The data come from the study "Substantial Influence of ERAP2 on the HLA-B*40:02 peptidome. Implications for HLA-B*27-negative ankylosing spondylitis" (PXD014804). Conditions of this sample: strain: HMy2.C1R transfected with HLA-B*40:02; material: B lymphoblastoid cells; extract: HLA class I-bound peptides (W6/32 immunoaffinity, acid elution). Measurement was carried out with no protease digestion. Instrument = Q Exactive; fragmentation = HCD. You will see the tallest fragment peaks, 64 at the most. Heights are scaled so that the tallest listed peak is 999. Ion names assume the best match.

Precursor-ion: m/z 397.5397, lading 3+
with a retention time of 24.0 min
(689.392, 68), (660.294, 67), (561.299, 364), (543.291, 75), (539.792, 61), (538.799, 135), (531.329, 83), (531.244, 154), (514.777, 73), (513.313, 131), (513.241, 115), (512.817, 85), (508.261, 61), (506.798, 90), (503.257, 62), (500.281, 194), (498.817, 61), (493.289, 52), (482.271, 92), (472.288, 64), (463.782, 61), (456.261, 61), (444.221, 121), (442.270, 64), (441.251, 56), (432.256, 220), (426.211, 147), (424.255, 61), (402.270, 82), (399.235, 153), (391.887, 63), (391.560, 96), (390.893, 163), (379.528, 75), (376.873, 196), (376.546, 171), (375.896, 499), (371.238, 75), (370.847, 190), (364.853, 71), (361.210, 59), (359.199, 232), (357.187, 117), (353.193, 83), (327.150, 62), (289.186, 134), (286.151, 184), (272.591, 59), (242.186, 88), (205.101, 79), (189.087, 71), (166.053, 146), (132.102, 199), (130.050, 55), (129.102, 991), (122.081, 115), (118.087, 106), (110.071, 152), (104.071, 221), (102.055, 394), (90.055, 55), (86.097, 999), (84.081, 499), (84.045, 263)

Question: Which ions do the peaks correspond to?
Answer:
mz,ion
86.097,L/I immonium
84.081,K-NH3 immonium
102.055,E immonium
84.045,E-H2O immonium
286.151,b2
531.244,b5
426.211,b4-H2O
289.186,y3
444.221,b4
357.187,b3
513.241,b5-H2O
402.270,y4
660.294,b6
503.257,a5
90.055,y1

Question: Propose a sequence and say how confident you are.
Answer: REASSEELKAA 99%
Probable second peptide in the scan: RELTKEGRSL (3+), giving y1 132.102, b3 399.235, y4 432.256, b4 500.281, y5 561.299, y6 689.392